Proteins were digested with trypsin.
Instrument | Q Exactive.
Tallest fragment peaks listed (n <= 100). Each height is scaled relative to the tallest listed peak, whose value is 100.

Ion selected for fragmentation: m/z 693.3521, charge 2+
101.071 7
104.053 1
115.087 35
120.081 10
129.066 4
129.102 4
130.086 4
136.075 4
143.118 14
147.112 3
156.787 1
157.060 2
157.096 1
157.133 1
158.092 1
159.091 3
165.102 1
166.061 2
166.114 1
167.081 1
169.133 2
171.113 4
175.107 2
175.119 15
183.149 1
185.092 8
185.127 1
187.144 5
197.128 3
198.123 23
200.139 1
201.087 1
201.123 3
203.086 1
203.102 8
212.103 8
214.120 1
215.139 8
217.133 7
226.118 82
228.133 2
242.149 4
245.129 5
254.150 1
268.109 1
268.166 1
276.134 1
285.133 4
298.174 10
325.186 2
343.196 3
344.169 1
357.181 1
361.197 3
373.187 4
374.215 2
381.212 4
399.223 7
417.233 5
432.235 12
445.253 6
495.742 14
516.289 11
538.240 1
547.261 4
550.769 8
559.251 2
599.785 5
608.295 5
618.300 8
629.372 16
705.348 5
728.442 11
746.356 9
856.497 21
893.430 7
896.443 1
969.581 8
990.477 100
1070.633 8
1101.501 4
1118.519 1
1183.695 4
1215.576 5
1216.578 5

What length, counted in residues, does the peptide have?
It contains 12 residues.

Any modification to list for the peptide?
No, none to report.

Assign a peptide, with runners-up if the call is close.
GIPQPFQADAWR (high, 99%)

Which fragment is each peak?
Imm-Q 101.071, Imm-F 120.081, a2 143.118, y1-NH3 158.092, Imm-W 159.091, b2 171.113, y1 175.119, b3 268.166, y2-NH3 344.169, y2 361.197, internal QPF 373.187, y3 432.235, y8^2 495.742, y4 547.261, y9-H2O^2 550.769, internal PFQAD 559.251, y10-NH3^2 599.785, y10^2 608.295, y5 618.300, y6 746.356, y7 893.430, y8 990.477, y9-NH3 1101.501, y9 1118.519, y10 1215.576, y10 M+1 1216.578
Probable co-eluting peptide: TTLTLQVIAAAQR (2+), giving b2 203.102, y3 374.215, b4 417.233, y4 445.253, y5 516.289, y6 629.372, y7 728.442, y8 856.497, y9 969.581, y10 1070.633